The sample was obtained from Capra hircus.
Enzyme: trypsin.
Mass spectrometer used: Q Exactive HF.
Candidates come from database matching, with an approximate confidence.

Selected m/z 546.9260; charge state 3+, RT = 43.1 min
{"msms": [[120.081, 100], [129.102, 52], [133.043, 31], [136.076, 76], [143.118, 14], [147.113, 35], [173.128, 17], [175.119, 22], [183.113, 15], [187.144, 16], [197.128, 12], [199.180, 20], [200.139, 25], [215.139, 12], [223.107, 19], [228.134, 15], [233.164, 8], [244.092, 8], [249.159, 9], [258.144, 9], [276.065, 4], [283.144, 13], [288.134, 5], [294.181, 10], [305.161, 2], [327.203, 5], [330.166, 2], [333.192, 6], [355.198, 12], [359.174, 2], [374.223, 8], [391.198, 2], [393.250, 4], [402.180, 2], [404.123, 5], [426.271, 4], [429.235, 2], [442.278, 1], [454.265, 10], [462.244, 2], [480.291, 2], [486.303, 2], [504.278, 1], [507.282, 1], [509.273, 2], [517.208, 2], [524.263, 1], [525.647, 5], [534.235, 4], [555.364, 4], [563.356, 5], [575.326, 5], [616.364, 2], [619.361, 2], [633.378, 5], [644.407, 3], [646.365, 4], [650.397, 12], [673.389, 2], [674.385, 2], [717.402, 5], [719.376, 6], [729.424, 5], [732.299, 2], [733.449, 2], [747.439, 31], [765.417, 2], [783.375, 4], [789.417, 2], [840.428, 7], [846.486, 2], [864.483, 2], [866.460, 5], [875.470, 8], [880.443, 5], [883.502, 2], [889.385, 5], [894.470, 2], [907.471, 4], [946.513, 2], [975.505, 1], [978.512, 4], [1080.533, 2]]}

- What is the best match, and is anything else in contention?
  #1 AGLC[+57.0215]DQSC[+57.0215]PSGLVFK [99%]

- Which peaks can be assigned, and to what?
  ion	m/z
immonium F	120.081
y1-H2O	129.102
y1	147.113
immonium C(cam)	133.043
y7	747.439
y3^2	197.128
internal-PSGL	355.198
internal-PSGLV	454.265
y2	294.181
internal-SGL	258.144
y7^2	374.223
y5	563.356
internal-C[+57.0215]DQ	404.123
y7-H2O	729.424
y3	393.250
y8	907.471
b4	402.180
b7	732.299
b5	517.208

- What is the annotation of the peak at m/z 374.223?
  Peak at m/z 374.223, assigned y7^2: the last 7 residues (PSGLVFK), charge 2+.

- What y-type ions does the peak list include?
  y1, y2, y3, y5, y7 and y8.